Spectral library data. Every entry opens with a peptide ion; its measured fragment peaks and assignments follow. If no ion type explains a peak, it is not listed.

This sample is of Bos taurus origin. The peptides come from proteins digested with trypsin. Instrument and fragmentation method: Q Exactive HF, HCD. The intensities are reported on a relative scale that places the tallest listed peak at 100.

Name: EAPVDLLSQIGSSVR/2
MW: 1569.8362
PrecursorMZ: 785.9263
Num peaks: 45
159.112 2 internal SV-28
169.133 42 internal PV-28
173.092 9 a2
175.119 12 y1
183.076 5 b2-18
187.108 2 internal SV
197.128 15 internal PV
201.087 8 b2
216.100 2 internal SQ
229.120 3 internal DL
274.189 2 y2
280.130 6 b3-18
298.140 5 b3
312.155 73 internal PVD
329.181 2 internal LSQ
342.202 2 internal DLL
361.217 4 y3
379.195 3 b4-18
383.189 3 internal APVD
425.239 27 internal PVDL
448.253 8 y4
494.223 19 b5-18
505.272 34 y5
538.323 9 internal PVDLL
607.311 6 b6-18
618.355 21 y6
625.322 8 b6
676.880 2 y13-18^2
677.378 4 y13-17^2
685.883 9 y13^2
729.392 3 y7-17
738.401 3 b7
746.412 23 y7
815.432 3 y8-18
816.426 5 y8-17
833.445 100 y8
928.520 2 y9-18
929.509 3 y9-17
946.529 66 y9
1059.612 29 y10
1156.631 2 y11-18
1157.612 4 y11-17
1174.641 59 y11
1273.707 14 y12
1370.764 12 y13
Reliability: 99%

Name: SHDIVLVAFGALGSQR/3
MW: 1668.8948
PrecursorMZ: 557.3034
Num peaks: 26
110.071 10 imm(H)
120.081 74 imm(F)
157.133 7 internal AL-28
175.119 18 y1
185.128 12 internal AL
201.123 51 internal DI-28
205.097 13 internal FG
225.099 12 b2
229.118 39 internal DI
258.145 19 internal LGS
276.135 16 internal AFG
340.124 17 b3
382.715 7 b7^2
390.211 12 y3
418.238 13 b8^2
447.230 95 y4
453.208 24 b4
552.277 54 b5
560.312 46 y5
631.349 30 y6
637.362 7 a6
665.359 75 b6
688.372 100 y7
764.427 44 b7
835.454 78 precursor^2
906.475 26 y9
Reliability: 99%

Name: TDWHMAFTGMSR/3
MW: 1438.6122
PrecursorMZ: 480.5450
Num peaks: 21
110.071 54 imm(H)
120.081 58 imm(F)
159.091 25 imm(W)
175.119 64 y1
189.088 12 a2
245.126 20 y2-17
262.151 18 y2
393.190 17 y3
439.173 16 internal DWH
450.211 100 y4
455.187 10 internal WHM
510.236 13 y9-18^2
519.236 14 y9^2
540.221 23 b4
551.259 56 y5
603.765 10 y10-17^2
698.331 19 y6
742.292 30 b6
769.357 27 y7
882.400 11 y8-18
900.398 27 y8
Reliability: 99%